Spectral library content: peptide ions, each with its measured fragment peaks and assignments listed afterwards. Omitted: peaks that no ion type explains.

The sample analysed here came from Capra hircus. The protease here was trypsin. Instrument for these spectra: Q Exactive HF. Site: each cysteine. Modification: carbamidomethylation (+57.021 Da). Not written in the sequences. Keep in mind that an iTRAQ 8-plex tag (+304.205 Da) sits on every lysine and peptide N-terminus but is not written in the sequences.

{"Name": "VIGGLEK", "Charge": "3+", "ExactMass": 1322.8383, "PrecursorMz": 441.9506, "mass": [102.055, 143.118, 171.113, 228.134, 305.208, 376.282, 404.277, 451.314, 517.361, 562.346, 574.384, 580.356, 631.404, 807.487], "rel_int": [17, 14, 10, 10, 28, 19, 100, 44, 12, 13, 11, 22, 39, 5], "annotation": ["imm E", "internal IG-CO", "internal IG", "internal IGG", "whole tag", "a1", "b1", "y1", "b2", "y2-H2O", "b3", "y2", "b4", "y5"]}
Posterior probability: 0.99

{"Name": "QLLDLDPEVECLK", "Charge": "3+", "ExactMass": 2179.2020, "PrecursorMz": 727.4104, "mass": [102.055, 133.043, 199.107, 227.103, 229.118, 326.171, 342.131, 433.267, 451.314, 518.353, 546.354, 564.399, 659.433, 724.424, 774.463, 835.474, 853.475, 887.549, 1002.579, 1228.664, 1229.666], "rel_int": [11, 14, 29, 87, 21, 12, 14, 100, 83, 9, 47, 35, 29, 27, 70, 9, 18, 15, 73, 13, 15], "annotation": ["imm E", "imm C(cam)", "internal PE-CO", "internal PE", "internal LD", "internal LDP", "internal DPE", "b1", "y1", "a2", "b2", "y2", "b3", "y3", "b4", "y4-H2O", "y4", "b5", "b6", "b8", "b8 M+1"]}
Posterior probability: 0.99

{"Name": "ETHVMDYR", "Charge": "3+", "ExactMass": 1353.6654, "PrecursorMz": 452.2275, "mass": [110.071, 112.087, 136.076, 158.093, 175.119, 211.119, 239.114, 321.156, 327.678, 336.683, 338.182, 346.144, 406.256, 434.251, 436.181, 507.304, 517.288, 535.300, 584.249, 644.360, 672.358, 683.319], "rel_int": [100, 2, 12, 7, 15, 3, 3, 8, 2, 6, 64, 2, 3, 26, 2, 4, 14, 16, 9, 2, 2, 11], "annotation": ["imm H", "imm R-NH3", "imm Y", "y1-NH3", "y1", "internal TH-CO", "internal TH", "y2-NH3", "b3-H2O++", "b3++", "y2", "internal VMD", "a1", "b1", "y3-NH3", "a2", "b2-H2O", "b2", "y4", "a3", "b3", "y5"]}
Posterior probability: 0.99

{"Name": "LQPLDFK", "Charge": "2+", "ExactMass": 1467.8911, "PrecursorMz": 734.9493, "mass": [305.208, 326.170, 390.298, 418.293, 451.315, 518.359, 546.352, 598.383, 713.407, 871.512, 872.521, 923.545], "rel_int": [32, 20, 17, 100, 23, 14, 55, 29, 11, 10, 11, 20], "annotation": ["whole tag", "internal PLD", "a1", "b1", "y1", "a2", "b2", "y2", "y3", "b5", "b5 M+1", "y5"]}
Posterior probability: 0.98

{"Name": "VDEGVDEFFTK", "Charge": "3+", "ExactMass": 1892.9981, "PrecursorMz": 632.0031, "mass": [102.055, 129.102, 157.097, 245.077, 305.210, 404.278, 451.313, 519.303, 552.363, 648.343, 699.434, 705.368, 776.440, 804.446, 919.464, 1048.509], "rel_int": [50, 21, 13, 45, 32, 70, 65, 100, 92, 25, 39, 85, 22, 26, 71, 50], "annotation": ["imm E", "internal GV-CO", "internal GV", "internal DE", "whole tag", "b1", "y1", "b2", "y2", "b3", "y3", "b4", "a5", "b5", "b6", "b7"]}
Posterior probability: 0.99